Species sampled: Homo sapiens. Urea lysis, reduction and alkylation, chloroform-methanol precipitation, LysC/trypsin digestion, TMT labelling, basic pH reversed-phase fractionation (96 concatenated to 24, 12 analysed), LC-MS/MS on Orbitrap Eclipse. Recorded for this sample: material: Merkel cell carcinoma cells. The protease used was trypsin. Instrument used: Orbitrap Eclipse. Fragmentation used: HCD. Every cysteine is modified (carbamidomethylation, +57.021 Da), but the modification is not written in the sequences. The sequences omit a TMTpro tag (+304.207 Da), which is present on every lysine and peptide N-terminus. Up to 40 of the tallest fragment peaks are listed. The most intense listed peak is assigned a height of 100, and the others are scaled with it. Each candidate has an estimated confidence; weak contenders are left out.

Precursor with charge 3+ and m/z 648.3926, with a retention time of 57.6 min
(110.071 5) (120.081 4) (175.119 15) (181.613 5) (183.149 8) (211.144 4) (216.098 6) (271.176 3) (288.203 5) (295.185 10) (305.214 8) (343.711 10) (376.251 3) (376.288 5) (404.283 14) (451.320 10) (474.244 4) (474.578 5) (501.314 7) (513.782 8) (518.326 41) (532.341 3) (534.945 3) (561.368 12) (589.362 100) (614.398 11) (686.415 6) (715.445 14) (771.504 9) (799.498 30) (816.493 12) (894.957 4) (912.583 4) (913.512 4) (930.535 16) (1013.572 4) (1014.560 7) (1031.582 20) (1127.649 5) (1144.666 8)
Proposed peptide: VNAPILTNTTLNVIR
Probability: 99%
Could also be: none
Calculated monoisotopic mass: 1942.1536 Da
Mass error: +1.2 ppm
Share of listed intensity explained: 84%
Bonds covered: 13 of 14
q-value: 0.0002
Protein match: Syndetin (VPS50, Q96JG6)
Residues: 602-616
Organism: Homo sapiens
Order not shown by the fragments: N12-V13
Ion assignments: y1 at 175.119, y2 at 288.203, y4 at 501.314, y5 at 614.398, y6 at 715.445, y7 at 816.493, y8 at 930.535, y9 at 1031.582, y10 at 1144.666, b1 at 404.283, b2 at 518.326, b3 at 589.362, b4 at 686.415, b5 at 799.498, b6 at 912.583, y2-NH3 at 271.176, y8-NH3 at 913.512, y9-H2O at 1013.572, y9-NH3 at 1014.560, y10-NH3 at 1127.649, a1 at 376.288, a3 at 561.368, a5 at 771.504, internal PI-CO at 183.149, internal PI at 211.144, internal TN at 216.098, whole tag at 305.214